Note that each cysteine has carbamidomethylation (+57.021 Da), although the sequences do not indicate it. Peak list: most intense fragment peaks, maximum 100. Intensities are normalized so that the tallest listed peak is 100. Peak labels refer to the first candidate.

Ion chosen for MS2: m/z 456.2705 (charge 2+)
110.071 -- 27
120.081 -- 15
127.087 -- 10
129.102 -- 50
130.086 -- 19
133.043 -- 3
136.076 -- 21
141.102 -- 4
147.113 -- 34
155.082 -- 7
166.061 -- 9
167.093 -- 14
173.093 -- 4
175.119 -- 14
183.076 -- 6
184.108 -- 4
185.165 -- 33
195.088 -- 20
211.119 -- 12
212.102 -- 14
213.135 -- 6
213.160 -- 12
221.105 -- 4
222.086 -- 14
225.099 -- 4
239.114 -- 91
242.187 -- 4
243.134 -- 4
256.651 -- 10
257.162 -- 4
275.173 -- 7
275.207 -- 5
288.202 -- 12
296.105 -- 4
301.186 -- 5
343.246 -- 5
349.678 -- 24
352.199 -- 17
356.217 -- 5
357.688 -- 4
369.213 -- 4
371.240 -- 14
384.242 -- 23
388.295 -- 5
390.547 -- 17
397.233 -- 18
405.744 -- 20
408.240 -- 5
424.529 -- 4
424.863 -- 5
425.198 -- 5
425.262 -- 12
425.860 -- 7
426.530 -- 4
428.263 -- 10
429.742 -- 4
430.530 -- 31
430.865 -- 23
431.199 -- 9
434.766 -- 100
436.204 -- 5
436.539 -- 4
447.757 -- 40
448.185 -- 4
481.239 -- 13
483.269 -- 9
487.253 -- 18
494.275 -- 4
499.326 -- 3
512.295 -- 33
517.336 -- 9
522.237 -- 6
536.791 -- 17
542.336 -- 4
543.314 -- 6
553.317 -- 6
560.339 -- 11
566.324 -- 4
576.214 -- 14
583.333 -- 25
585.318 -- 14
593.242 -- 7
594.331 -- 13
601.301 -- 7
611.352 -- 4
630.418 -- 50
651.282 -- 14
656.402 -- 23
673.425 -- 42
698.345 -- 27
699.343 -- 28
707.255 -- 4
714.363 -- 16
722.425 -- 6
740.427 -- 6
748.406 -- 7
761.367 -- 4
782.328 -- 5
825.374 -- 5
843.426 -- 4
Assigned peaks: 147.113: y1; 560.339: y4; 673.425: y5; 405.744: y6(2+); 239.114: b2; 352.199: b3; 481.239: b4; 594.331: b5; 129.102: y1-H2O; 130.086: y1-NH3; 301.186: y2-NH3; 542.336: y4-H2O; 543.314: y4-NH3; 656.402: y5-NH3; 397.233: y6-NH3(2+); 221.105: b2-H2O; 748.406: b6-NH3; 211.119: a2; 447.757: precursor-NH3(2+); 356.217: int(LEL); 110.071: Imm-H
Leading candidate: THLELK[Carbamyl]K
ID confidence: 85%
PTMs: carbamylation on K6 | Formula: C40H70N12O12 | Calculated monoisotopic mass: 910.5236 Da | Cleavages seen: 6 of 6 | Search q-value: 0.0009 | Organism: Homo sapiens | Measured neutral mass: 910.526 Da | Order not shown by the fragments: none

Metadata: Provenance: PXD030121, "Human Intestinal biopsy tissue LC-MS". Sampled organism(s): Homo sapiens. Sample details: material: colon biopsy tissue; clinical group: severe ulcerative colitis; treatment: none (no infliximab history). The protein sample was treated with trypsin for digestion. MS instrument: Orbitrap Exploris 480 | fragmentation: HCD.